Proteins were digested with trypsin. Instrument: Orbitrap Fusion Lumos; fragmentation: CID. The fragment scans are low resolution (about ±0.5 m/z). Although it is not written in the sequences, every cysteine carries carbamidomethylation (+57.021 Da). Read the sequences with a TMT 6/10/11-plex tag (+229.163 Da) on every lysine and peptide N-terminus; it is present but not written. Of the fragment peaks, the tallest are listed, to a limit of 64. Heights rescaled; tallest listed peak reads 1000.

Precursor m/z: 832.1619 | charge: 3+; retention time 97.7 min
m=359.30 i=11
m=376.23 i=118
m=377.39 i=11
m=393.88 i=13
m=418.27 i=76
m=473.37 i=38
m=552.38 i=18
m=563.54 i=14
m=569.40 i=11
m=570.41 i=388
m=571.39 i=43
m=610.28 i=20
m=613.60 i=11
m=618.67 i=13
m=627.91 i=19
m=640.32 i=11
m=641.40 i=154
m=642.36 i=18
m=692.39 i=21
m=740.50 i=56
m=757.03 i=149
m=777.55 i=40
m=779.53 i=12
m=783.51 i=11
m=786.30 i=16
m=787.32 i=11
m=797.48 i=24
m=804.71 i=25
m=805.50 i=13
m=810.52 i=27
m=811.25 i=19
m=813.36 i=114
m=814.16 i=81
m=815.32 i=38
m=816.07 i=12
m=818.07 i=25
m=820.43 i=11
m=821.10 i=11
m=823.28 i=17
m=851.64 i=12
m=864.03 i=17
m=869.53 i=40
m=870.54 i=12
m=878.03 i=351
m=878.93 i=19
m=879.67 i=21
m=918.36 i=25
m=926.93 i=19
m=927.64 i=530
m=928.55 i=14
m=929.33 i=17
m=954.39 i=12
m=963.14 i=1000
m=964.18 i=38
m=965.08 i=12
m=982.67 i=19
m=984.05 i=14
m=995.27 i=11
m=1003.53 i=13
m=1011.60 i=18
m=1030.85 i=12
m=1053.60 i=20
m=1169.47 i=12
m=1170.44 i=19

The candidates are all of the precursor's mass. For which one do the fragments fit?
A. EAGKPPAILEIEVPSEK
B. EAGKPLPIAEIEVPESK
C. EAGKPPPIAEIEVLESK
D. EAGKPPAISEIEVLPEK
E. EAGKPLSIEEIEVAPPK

Best fit: E
How many b and y ions does each candidate match? 5 for A, 4 for B, 4 for C, 5 for D and 17 for E.

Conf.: 0.99
Fragment ions:
376.23	y1
377.39	y1+i
473.37	y2
570.41	y3
641.40	y4
642.36	y4+i
692.39	b9²⁺
740.50	y5
757.03	b10²⁺
777.55	y12²⁺
804.71	b11-H2O²⁺
813.36	b11²⁺
869.53	y6
870.54	y6+i
878.03	b12²⁺
927.64	b13²⁺
963.14	b14²⁺